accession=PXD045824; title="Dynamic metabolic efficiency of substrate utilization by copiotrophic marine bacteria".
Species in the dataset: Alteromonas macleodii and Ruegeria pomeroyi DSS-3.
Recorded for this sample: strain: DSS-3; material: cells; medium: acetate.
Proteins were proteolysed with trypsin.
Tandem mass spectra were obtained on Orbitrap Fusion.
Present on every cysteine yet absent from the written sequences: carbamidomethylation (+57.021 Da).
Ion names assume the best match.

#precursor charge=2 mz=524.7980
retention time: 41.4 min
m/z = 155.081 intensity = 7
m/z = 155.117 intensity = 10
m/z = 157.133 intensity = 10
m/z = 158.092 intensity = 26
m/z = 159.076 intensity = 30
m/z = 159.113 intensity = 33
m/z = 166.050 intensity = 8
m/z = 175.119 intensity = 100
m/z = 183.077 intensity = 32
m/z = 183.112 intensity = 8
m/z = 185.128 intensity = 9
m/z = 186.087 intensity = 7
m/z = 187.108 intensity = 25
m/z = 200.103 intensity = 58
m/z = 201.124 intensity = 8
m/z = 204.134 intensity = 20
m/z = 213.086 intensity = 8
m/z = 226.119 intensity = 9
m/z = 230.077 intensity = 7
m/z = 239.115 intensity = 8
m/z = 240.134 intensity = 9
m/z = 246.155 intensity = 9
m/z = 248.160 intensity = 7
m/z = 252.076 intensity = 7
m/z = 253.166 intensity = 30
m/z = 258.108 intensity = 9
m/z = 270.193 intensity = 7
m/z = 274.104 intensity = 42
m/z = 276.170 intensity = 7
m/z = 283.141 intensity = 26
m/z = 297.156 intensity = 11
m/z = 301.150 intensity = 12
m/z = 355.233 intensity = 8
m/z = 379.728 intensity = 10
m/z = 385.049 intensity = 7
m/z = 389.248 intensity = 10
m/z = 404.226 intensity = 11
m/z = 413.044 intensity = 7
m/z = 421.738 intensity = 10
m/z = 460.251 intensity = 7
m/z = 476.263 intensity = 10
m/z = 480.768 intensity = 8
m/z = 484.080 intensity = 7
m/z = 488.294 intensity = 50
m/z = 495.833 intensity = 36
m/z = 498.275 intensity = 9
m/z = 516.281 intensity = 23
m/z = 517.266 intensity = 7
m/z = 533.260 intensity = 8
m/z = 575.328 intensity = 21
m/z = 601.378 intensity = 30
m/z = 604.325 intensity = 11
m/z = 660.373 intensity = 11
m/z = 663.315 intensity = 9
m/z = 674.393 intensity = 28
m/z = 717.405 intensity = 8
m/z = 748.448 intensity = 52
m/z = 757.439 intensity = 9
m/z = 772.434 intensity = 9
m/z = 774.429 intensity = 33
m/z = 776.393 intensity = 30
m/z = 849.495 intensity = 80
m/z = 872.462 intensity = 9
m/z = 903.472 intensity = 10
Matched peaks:
158.092,y1-17
175.119,y1
183.077,b2-17
186.087,int(GQ)
200.103,b2
283.141,b3-18
301.150,b3
480.768,y8-17^2+
488.294,y4
516.281,parent-17^2+
601.378,y5
748.448,y6
849.495,y7
Proposed sequence: AQTFLGQKR [near certain]
Modifications: none
Elemental formula: C46H77N15O13
Calculated monoisotopic mass: 1047.5825 Da
Mass error: -1.0 ppm
Matched intensity: 43%
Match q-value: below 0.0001
Taxon: Ruegeria pomeroyi
Measured neutral mass: 1047.581 Da